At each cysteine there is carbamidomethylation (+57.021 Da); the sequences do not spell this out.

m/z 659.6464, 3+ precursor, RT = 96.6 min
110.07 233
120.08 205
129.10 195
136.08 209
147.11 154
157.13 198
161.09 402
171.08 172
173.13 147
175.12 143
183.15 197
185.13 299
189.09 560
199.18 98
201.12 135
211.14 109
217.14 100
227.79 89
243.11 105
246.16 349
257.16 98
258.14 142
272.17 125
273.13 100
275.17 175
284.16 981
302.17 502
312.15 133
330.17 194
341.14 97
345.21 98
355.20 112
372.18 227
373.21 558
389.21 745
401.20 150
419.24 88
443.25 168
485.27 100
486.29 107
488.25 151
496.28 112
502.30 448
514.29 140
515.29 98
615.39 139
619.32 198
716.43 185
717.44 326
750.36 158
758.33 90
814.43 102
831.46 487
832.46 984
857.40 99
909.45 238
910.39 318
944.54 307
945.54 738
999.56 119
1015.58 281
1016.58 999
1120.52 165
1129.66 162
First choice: EKANEDAVPLCMAEFPR, 90%
Modified residues: only the fixed ones
Bond coverage: 9 of 16
Species: Mus musculus
Measured neutral mass: 1975.917 Da
Stretches of unproven order: E1-K2, A3-A7, P9-L10, A13-E14
Explained peaks:
Imm-F 120.08
y1 175.12
b2 258.14
y2 272.17
b3-NH3 312.15
y3 419.24
y5 619.32
y6 750.36
b7 758.33
b8 857.40
y7 910.39
y9 1120.52
Looks chimeric with: TSIAIDTIINQK (2+, m/z 658.87): y1 147.11, b2 189.09, y2 275.17, b3 302.17, b4 373.21, y3 389.21, b5 486.29, y4 502.30, y6 716.43, y7 831.46, y8 944.54, y9 1015.58

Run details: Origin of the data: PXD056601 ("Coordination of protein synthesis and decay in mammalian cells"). Organism: Mus musculus. The protein sample was treated with trypsin for digestion. Peptides were fragmented with HCD and the spectra were recorded on Orbitrap Exploris 480.